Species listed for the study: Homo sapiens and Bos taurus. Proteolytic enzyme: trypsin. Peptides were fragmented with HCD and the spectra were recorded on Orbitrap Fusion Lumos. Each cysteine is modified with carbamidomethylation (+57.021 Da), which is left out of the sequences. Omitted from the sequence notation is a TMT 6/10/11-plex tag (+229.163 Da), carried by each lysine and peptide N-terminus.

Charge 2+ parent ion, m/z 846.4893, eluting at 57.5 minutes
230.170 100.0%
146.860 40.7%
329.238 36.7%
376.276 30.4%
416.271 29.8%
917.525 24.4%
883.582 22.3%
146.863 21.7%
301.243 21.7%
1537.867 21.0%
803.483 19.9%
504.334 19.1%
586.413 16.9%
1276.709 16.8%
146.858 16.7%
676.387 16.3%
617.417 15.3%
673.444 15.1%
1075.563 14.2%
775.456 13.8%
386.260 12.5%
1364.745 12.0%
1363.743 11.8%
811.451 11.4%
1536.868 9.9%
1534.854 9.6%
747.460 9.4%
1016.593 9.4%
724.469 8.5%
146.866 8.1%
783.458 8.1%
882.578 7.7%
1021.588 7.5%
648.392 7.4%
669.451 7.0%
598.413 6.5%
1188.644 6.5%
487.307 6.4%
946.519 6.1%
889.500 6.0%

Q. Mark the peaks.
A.
y1+ 376.276
y2+ 504.334
y3+ 617.417
y5+ 803.483
y6+ 917.525
y7+ 1016.593
y9+ 1276.709
y10+ 1363.743
b1+ 329.238
b2+ 416.271
b4+ 676.387
b5+ 775.456
b6+ 889.500
b7+ 946.519
b8+ 1075.563
b9+ 1188.644
y2-NH3+ 487.307
a1+ 301.243
a4+ 648.392
a5+ 747.460
cleaved tag 230.170
y10+ iso1 1364.745

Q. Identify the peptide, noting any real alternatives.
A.
- VSPYVNGEIQK [0.99]

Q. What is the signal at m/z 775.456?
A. It is b5+ at m/z 775.456: the first 5 residues (VSPYV), charge 1+.

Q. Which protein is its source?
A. Interferon-induced 35 kDa protein (IFI35, P80217, Homo sapiens), residues 211 to 221.

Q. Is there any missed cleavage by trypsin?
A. There are none.

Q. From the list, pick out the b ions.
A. b1, b2, b4, b5, b6, b7, b8 and b9.